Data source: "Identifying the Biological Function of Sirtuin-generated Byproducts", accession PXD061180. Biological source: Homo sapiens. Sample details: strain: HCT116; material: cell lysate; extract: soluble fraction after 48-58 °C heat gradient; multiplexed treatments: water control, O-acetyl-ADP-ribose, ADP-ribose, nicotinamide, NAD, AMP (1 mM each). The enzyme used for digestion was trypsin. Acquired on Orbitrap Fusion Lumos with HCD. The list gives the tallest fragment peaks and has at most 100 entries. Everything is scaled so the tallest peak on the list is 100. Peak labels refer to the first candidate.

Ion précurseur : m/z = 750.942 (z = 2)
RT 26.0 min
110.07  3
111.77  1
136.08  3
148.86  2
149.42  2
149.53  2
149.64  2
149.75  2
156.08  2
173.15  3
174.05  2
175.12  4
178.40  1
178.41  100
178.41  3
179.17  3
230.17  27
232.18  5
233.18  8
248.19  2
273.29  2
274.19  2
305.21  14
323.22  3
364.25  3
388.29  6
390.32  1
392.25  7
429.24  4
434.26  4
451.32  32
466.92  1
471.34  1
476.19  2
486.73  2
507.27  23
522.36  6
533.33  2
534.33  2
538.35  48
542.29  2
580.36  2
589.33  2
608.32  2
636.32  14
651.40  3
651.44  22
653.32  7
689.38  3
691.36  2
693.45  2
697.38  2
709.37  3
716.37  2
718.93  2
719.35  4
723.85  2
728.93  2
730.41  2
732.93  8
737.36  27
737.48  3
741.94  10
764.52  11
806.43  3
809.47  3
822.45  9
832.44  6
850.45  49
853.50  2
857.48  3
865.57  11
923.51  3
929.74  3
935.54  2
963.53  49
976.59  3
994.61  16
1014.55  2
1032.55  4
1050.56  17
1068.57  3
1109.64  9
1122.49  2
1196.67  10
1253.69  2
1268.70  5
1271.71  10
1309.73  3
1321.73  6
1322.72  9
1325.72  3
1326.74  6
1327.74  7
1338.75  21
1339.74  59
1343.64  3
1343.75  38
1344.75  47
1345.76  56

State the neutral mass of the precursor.
That works out to 1499.869 Da: (m/z − 1.00728) × 2.

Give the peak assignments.
- 305.21: tag ion
- 364.25: a1
- 392.25: b1
- 451.32: y1
- 507.27: b2
- 538.35: y2
- 608.32: a3
- 636.32: b3
- 651.44: y3
- 709.37: a4
- 719.35: b4-18
- 737.36: b4
- 741.94: parent-18^2
- 764.52: y4
- 822.45: a5
- 832.44: b5-18
- 850.45: b5
- 865.57: y5
- 935.54: a6
- 963.53: b6
- 976.59: y6-18
- 994.61: y6
- 1032.55: b7-18
- 1050.56: b7
- 1109.64: y7

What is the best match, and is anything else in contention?
1. (tmtpro)-SDETLISK(tmtpro) 99%

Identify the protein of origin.
5'-nucleotidase domain-containing protein 1 (NT5DC1, Q5TFE4), residues 448 to 455.

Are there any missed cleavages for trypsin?
Zero.

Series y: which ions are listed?
y1, y2, y3, y4, y5, y6 and y7.